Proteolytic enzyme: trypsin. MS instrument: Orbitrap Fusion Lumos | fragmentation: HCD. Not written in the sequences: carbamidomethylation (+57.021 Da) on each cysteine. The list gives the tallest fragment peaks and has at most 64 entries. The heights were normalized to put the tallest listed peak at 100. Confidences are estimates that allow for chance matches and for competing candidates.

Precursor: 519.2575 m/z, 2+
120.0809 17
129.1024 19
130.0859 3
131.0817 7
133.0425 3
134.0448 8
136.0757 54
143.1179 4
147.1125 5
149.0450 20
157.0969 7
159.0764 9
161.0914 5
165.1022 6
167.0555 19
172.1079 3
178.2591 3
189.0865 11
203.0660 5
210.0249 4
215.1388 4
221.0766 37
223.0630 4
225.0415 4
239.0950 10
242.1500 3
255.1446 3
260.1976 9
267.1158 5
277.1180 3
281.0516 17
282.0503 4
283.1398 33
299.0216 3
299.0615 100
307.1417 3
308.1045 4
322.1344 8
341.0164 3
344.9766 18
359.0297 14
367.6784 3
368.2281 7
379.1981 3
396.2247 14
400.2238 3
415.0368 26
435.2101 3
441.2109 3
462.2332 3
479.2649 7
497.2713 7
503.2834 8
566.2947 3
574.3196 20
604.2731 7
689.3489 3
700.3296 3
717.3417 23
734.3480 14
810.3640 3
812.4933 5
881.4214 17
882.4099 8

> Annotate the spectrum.
120.08 → F immonium
129.10 → a2
130.09 → y1-NH3
133.04 → C(cam) immonium
147.11 → y1
157.10 → b2
260.20 → y2
367.68 → y7 2+
441.21 → y8 2+
503.28 → y5
574.32 → y6
734.35 → y7
881.42 → y8

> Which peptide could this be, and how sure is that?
{"GVFCAGADLK": "99%"}

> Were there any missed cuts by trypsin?
No missed cleavages.

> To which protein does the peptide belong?
Enoyl-CoA hydratase domain-containing protein 2, mitochondrial (Echdc2, Q3TLP5), residues 92 to 101.